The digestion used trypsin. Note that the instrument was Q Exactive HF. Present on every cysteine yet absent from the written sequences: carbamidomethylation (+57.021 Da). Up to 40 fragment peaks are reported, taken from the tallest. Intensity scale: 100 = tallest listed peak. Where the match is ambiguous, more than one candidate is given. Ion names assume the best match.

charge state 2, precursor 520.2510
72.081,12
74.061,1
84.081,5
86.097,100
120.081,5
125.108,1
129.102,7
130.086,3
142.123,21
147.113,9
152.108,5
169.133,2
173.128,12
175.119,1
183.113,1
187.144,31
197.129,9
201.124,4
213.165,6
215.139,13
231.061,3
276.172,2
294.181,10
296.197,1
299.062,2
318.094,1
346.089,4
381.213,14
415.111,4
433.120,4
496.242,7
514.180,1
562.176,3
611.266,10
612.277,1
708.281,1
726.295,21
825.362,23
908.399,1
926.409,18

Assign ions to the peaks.
147.113 [y1]; 294.181 [y2]; 381.213 [y3]; 496.242 [y4]; 611.266 [y5]; 726.295 [y6]; 825.362 [y7]; 926.409 [y8]; 215.139 [b2]; 129.102 [y1-H2O]; 130.086 [y1-NH3]; 276.172 [y2-H2O]; 708.281 [y6-H2O]; 908.399 [y8-H2O]; 197.129 [b2-H2O]; 296.197 [b3-H2O]; 187.144 [a2]; 173.128 [int. TV-CO]; 183.113 [int. TV-H2O]; 201.124 [int. TV]; 231.061 [int. DD]; 318.094 [int. DDS]; 346.089 [int. DDD]; 433.120 [int. DDDS]; 72.081 [immonium V]; 74.061 [immonium T]; 84.081 [immonium K-NH3]; 86.097 [immonium L/I]; 120.081 [immonium F]

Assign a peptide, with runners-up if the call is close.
{"ITVDDDSFK": 0.99}

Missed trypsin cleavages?
No missed cleavages.

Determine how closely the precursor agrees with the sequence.
Since the calculated m/z is 520.2508, the error works out to +0.5 ppm.